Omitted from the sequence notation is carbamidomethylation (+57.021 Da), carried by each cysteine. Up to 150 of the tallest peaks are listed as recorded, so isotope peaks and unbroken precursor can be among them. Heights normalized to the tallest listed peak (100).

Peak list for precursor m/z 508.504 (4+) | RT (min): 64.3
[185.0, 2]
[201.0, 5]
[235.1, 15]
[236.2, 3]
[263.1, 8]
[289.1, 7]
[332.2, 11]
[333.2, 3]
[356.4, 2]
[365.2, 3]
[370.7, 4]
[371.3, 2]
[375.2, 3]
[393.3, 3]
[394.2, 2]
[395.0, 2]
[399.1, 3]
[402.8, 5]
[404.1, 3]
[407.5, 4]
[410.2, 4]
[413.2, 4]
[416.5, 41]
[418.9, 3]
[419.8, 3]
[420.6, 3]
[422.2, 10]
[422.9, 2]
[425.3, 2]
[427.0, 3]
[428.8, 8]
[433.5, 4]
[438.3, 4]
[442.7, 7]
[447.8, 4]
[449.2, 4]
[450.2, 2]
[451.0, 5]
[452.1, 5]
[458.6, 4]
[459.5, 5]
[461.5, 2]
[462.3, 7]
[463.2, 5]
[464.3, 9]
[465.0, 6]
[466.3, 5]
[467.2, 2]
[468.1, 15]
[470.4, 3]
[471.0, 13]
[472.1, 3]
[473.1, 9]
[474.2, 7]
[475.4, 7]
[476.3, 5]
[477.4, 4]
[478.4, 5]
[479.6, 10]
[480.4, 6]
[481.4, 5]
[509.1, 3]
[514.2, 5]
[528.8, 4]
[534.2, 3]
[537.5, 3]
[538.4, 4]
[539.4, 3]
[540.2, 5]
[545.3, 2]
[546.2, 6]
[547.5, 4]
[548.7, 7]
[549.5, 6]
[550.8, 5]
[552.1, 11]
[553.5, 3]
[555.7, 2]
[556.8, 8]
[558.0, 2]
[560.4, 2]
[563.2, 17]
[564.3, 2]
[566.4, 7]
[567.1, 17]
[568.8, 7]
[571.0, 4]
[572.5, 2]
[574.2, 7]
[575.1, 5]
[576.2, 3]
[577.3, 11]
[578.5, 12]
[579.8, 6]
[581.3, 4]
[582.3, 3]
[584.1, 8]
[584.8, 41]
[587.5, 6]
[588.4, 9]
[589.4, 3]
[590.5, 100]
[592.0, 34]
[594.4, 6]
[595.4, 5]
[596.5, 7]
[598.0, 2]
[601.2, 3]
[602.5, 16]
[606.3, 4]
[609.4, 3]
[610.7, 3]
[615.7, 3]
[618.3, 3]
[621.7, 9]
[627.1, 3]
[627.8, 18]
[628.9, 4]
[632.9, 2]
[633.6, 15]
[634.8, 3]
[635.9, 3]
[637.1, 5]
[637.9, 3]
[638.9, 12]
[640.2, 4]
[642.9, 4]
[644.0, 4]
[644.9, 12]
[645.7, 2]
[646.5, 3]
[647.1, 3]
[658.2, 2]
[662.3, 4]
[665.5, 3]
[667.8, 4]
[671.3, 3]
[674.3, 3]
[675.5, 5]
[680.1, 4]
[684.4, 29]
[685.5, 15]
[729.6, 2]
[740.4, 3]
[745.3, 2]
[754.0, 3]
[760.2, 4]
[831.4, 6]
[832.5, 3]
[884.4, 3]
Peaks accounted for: {"740.4": "y6", "471.0": "y8++ +SI", "563.2": "y10++ +GK", "592.0": "y11++ +G", "556.8": "y16+++", "235.1": "a2", "577.3": "y5 or b5", "590.5": "y17+++ or b17+++"}
Candidate sequences:
1. DFTRGNGTGGKSIYGEKFP (prob. 95%)
Modifications: none; Formula: C90H135N25O29; Bonds covered: 5 of 18; Order not shown by the fragments: D1-T3, R4-T8, G10-K11, S12-I13, Y14-P19

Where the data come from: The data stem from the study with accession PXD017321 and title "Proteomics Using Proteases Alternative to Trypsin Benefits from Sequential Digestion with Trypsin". Source organism: Schizosaccharomyces pombe OY26. Experimental condition: strain: oy26; material: whole cell lysate; extract: in-gel digest with AspN. Digestion was done with Asp-N. The mass spectrometer used was LTQ Orbitrap Elite, with CID as the fragmentation method. Low-resolution MS/MS; allow 0.5 m/z on fragment masses.